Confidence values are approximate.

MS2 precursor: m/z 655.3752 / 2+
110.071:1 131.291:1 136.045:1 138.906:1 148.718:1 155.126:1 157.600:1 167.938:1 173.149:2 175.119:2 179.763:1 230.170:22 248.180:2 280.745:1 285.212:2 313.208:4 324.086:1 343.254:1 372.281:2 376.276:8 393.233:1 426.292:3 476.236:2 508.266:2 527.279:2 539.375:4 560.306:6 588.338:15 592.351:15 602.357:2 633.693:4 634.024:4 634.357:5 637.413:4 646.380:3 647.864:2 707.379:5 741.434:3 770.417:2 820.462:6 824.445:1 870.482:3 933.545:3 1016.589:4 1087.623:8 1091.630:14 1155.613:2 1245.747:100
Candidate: (tmt)-M(ox)LLDSEK(tmt) [high, 90%]
Modified residues: a TMT 6/10/11-plex tag on the N-terminus, oxidation on M1 and a TMT 6/10/11-plex tag on K7
Formula: C51[13C]8H102N10[15N]2O18S
Explained intensity: 25%
Bond coverage: 5 of 6
Observed mass: 1308.736 Da
Assigned peaks: 376.276 = y1 | 592.351 = y3 | 707.379 = y4 | 820.462 = y5 | 933.545 = y6 | 426.292 = b2-64 | 539.375 = b3-64 | 741.434 = b5-64 | 870.482 = b6-64 | 230.170 = whole tag

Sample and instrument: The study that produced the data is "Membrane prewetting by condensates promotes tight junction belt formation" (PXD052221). Origin (species): Canis lupus familiaris. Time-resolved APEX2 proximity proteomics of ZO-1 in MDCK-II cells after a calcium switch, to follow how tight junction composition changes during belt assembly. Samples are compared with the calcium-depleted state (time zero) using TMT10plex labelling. Recorded for this sample: strain: MDCK-II. Protease used: trypsin. Source instrument: Orbitrap Fusion Lumos.